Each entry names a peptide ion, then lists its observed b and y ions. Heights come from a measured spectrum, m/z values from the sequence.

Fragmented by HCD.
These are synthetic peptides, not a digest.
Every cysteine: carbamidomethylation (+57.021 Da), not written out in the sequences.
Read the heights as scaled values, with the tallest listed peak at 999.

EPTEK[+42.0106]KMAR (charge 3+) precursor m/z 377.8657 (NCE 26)
175.119; 100 "y1+"
227.103; 20 "b2+"
246.156; 200 "y2+"
253.149; 110 "y4++"
338.202; 809 "y5++"
377.197; 450 "y3+"
378.200; 50 "b6++"
402.723; 330 "y6++"
453.247; 999 "y7++"
501.774; 100 "y8++"
505.292; 290 "y4+"
675.397; 160 "y5+"
804.440; 30 "y6+"

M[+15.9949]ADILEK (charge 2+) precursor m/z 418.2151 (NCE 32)
147.113; 999 "y1+"
219.080; 230 "b2+"
276.155; 549 "y2+"
334.107; 240 "b3+"
389.239; 609 "y3+"
447.191; 100 "b4+"
502.324; 360 "y4+"
617.350; 470 "y5+"
688.388; 360 "y6+"

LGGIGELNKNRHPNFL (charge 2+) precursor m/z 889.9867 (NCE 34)
171.113; 280 "b2+"
228.134; 999 "b3+"
279.170; 90 "y2+"
490.266; 669 "y4+"
513.286; 100 "y8++"
527.282; 260 "b6+"
570.307; 90 "y9++"
626.849; 200 "y10++"
627.325; 140 "y5+"
645.357; 300 "b12++"
691.370; 110 "y11++"
693.884; 100 "b13++"
719.881; 300 "y12++"
750.905; 370 "b14++"
783.426; 270 "y6+"
804.934; 180 "y14++"
824.439; 320 "b15++"
833.445; 420 "y15++"
897.469; 460 "y7+"
1025.564; 420 "y8+"
1139.607; 649 "y9+"
1152.648; 320 "b11+"
1252.691; 589 "y10+"
1289.707; 799 "b12+"
1438.755; 759 "y12+"